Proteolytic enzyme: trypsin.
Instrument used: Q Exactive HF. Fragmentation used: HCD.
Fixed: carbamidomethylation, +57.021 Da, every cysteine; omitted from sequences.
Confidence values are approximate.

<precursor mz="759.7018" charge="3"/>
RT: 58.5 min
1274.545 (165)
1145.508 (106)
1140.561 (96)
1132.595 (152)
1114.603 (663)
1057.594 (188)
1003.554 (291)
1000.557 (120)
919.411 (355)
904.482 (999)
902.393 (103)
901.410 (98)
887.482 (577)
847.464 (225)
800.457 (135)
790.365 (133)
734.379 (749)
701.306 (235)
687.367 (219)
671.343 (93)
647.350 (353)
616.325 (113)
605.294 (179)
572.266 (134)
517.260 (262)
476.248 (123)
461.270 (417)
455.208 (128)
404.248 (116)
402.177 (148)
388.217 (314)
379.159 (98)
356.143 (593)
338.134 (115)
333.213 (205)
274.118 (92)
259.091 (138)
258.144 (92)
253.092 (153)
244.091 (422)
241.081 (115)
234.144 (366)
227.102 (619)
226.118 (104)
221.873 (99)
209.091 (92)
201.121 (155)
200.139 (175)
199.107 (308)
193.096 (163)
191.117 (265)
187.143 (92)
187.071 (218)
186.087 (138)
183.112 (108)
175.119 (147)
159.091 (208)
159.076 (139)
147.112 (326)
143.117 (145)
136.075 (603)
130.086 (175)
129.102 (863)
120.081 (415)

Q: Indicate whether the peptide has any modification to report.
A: No reportable modification.

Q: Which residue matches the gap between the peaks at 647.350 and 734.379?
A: For a gap of 87.029, the match is serine (S), with residue mass 87.032.

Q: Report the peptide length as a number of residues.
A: The peptide has 21 residues.

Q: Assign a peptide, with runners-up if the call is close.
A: {"AFKEEGQEPEEVGISWGAVSK": 0.98}

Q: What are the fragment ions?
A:
- imm F, 120.081
- y_1-H2O, 129.102
- y_1-NH3, 130.086
- y_1, 147.112
- int(EG-CO), 159.076
- imm W, 159.091
- int(IS-H2O), 183.112
- int(GQ), 186.087
- int(EG), 187.071
- a_2, 191.117
- int(EP-CO), 199.107
- int(IS), 201.121
- int(EP-H2O), 209.091
- int(EP), 227.102
- y_2, 234.144
- int(EE-H2O), 241.081
- int(KE), 258.144
- int(EE), 259.091
- int(SW), 274.118
- y_3, 333.213
- int(EPE-H2O), 338.134
- int(EPE), 356.143
- int(SWGA), 402.177
- y_4, 404.248
- y_5, 461.270
- b_4, 476.248
- b_5, 605.294
- y_6, 647.350
- y_7, 734.379
- b_7, 790.365
- y_8, 847.464
- b_8-H2O, 901.410
- b_8-NH3, 902.393
- y_9, 904.482
- b_8, 919.411
- y_10, 1003.554
- y_11, 1132.595
- b_10, 1145.508
- b_11, 1274.545

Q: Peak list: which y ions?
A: y1, y2, y3, y4, y5, y6, y7, y8, y9, y10 and y11.

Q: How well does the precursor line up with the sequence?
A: The theoretical m/z is 759.7060, which gives an error of -5.5 ppm.